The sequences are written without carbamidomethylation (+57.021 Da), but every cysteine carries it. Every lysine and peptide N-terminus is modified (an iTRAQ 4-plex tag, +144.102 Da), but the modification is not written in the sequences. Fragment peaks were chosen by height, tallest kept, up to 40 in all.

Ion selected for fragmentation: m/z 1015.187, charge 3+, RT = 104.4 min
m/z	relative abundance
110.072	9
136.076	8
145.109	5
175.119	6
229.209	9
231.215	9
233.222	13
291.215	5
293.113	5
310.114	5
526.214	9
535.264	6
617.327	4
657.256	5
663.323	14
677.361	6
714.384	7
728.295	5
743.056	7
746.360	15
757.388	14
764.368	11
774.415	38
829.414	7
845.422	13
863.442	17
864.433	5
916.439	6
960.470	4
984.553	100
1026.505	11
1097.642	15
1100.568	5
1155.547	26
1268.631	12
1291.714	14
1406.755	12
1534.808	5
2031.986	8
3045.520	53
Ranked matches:
  FEGGQTVYELLEQNGHLPLPPYIER (90%)
Mods: only the fixed ones
Formula: C137[13C]3H211N34[15N]O41
Bonds covered: 13 of 24
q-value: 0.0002
From protein: S-adenosylmethionine:tRNA ribosyltransferase-isomerase (queA, Q5FAH3)
Position in protein: 128-152
Organism: Neisseria gonorrhoeae
Annotation:
mz,ion
110.072,H immonium
136.076,Y immonium
145.109,cleaved tag
175.119,y1
293.113,internal YE
535.264,b4
663.323,b5
677.361,y5
746.360,b6-H2O
757.388,y6-NH3
764.368,b6
774.415,y6
845.422,b7-H2O
863.442,b7
984.553,y8
1026.505,b8
1097.642,y9
1155.547,b9
1268.631,b10
1291.714,y11

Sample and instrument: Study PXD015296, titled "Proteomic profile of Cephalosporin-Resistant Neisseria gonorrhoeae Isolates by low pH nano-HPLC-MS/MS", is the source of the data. The sample analysed here came from Neisseria gonorrhoeae. Sample conditions: material: cells; medium: GC agar; time: 20 h growth; extract: whole-cell lysate, tryptic peptides; itraq channels: reference strain ATCC 49226 (114) and three cephalosporin-resistant clinical isolates (115, 116, 117). Peptides were produced with trypsin as the protease. Instrument | Q Exactive.